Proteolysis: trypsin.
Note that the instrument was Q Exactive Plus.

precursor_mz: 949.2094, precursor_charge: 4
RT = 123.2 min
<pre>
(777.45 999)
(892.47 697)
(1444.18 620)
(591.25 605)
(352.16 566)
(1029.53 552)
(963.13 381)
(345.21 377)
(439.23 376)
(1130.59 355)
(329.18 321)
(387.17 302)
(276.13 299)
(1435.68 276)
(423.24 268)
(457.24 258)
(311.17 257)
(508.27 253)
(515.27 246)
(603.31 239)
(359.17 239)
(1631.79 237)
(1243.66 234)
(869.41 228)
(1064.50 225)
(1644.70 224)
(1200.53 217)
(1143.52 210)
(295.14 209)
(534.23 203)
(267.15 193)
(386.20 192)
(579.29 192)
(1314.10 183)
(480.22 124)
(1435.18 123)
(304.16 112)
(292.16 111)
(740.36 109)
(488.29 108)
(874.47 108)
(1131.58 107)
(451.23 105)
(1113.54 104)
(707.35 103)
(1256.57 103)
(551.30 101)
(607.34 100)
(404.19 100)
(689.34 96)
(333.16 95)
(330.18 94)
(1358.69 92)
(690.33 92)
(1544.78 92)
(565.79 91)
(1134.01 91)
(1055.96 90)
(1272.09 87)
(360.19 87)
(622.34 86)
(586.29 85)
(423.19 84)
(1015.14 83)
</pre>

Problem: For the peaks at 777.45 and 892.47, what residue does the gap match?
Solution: Taking the difference yields 115.02, in agreement with asparagine (N) with deamidation, residue mass 115.03.

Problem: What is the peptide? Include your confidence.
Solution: TVQGAFFGVPVYKDHENC(+57.02)ISGEDITHN(+0.98)GIVYTPK
Confidence: firm
Not ruled out: none in contention

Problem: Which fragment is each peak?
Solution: 267.15: FF-28 internal; 276.13: GAF internal; 292.16: YK internal; 295.14: FF internal; 304.16: FGV internal; 311.17: b3-18; 329.18: b3; 345.21: y3; 352.16: FFG internal; 360.19: PVY internal; 386.20: b4; 404.19: QGAF internal; 439.23: b5-18; 451.23: FFGV internal; 457.24: b5; 488.29: PVYK internal; 508.27: y4; 515.27: y9^2; 565.79: y10^2; 586.29: b6-18; 603.31: PVYKD internal; 607.34: y5; 622.34: y11^2; 777.45: y7; 874.47: y8-18; 892.47: y8; 963.13: y25^3; 1015.14: y27^3; 1029.53: y9; 1113.54: y10-17; 1130.59: y10; 1134.01: y20-18^2; 1200.53: y21^2; 1243.66: y11; 1358.69: y12; 1435.18: y25-18^2; 1435.68: y25-17^2; 1444.18: y25^2; 1544.78: y14; 1631.79: y15

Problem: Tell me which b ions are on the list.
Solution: b3, b4 and b5.